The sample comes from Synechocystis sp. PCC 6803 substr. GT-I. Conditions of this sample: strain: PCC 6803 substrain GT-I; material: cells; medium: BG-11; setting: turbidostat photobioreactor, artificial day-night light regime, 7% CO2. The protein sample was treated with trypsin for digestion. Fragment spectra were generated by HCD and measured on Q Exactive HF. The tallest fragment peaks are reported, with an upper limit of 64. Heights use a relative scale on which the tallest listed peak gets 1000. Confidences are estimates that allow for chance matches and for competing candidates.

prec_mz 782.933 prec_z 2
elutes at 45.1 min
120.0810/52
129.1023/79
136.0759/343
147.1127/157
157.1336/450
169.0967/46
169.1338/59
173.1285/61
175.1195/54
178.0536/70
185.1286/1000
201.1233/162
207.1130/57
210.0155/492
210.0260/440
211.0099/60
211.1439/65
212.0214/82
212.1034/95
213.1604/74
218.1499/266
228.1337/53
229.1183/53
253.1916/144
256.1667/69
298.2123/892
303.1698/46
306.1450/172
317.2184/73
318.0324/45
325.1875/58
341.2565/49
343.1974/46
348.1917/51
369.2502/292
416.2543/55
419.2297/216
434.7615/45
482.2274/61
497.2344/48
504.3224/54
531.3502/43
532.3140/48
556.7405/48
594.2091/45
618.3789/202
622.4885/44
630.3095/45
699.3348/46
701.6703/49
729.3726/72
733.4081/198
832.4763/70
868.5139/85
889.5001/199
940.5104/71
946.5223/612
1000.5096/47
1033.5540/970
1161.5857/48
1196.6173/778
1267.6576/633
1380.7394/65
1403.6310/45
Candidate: ALIAYSGGVDSTLVAK - 99%
Calculated monoisotopic mass: 1563.8508 Da | Share of listed intensity explained: 70% | Bond coverage: 13 of 15 | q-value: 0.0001 | Source protein: Uncharacterized protein slr1717 (slr1717, P73846) | Observed mass: 1563.851 Da
Peak labels: 147.1127 = y1; 218.1499 = y2; 317.2184 = y3; 531.3502 = y5; 618.3789 = y6; 733.4081 = y7; 832.4763 = y8; 889.5001 = y9; 946.5223 = y10; 1033.5540 = y11; 1196.6173 = y12; 1267.6576 = y13; 1380.7394 = y14; 185.1286 = b2; 298.2123 = b3; 369.2502 = b4; 532.3140 = b5; 129.1023 = y1-H2O; 201.1233 = y2-NH3; 157.1336 = a2; 341.2565 = a4; 504.3224 = a5; 213.1604 = LV internal; 348.1917 = IAY internal; 136.0759 = imm(Y)